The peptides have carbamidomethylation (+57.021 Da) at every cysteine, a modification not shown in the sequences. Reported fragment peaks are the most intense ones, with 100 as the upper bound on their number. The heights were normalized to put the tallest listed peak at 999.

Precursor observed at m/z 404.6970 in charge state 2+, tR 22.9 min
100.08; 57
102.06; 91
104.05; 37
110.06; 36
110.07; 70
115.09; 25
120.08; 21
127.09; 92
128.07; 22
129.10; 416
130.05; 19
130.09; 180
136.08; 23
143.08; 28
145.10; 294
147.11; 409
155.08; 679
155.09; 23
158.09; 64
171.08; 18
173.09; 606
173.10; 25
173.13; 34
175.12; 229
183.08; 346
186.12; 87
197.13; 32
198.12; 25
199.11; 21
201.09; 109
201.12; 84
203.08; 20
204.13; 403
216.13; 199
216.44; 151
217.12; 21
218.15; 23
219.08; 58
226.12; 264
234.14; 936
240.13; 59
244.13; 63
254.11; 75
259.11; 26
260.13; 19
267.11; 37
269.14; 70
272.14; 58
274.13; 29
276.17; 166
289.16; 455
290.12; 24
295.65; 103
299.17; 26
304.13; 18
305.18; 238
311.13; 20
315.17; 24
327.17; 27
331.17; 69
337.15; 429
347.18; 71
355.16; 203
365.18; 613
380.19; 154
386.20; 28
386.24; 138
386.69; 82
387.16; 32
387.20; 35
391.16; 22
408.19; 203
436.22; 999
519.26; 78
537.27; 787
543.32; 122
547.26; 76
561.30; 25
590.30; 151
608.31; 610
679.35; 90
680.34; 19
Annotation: y1+ 147.11, y2+ 234.14, y3+ 365.18, y4+ 436.22, y5+ 537.27, y5++ 269.14, y6+ 608.31, y7+ 679.35, b2+ 201.09, y1-H2O+ 129.10, y1-NH3+ 130.09, y2-H2O+ 216.13, y2-NH3+ 217.12, y3-H2O+ 347.18, y5-H2O+ 519.26, y5-H2O++ 260.13, y6-H2O+ 590.30, y6-H2O++ 295.65, y7-H2O++ 331.17, b2-H2O+ 183.08, b3-H2O+ 254.11, b4-H2O+ 355.16, a1+ 102.06, a2+ 173.09, a3+ 244.13, internal-AA-CO 115.09, internal-AA 143.08, internal-AM 203.08, internal-MS 219.08, internal-AMS 290.12, internal-TAM 304.13, internal-AATA 315.17, internal-TAMS 391.16, immonium M 104.05
Assignment: EAATAMSK
Assignment confidence: 99%
Formula: C32H57N9O13S
Theoretical neutral mass: 807.3797 Da
Mass error: -0.3 ppm
Bonds covered: 7 of 7
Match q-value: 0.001
Precursor neutral mass: 807.379 Da
Residues the ladder does not order: none

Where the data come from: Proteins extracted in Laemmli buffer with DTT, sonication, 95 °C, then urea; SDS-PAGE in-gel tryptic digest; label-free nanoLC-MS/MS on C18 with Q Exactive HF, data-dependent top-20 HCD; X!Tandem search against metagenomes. Experimental condition: organism: microbial mat metagenome (Epsilon- and Gammaproteobacteria); material: filamentous microbial biofilm; setting: shallow-water marine gas vent, about 3 m depth; extract: total protein, Laemmli buffer and urea, in-gel trypsin digest; method: label-free nanoLC-MS/MS, C18, Q Exactive HF, data-dependent acquisition. Peptides were produced with trypsin as the protease.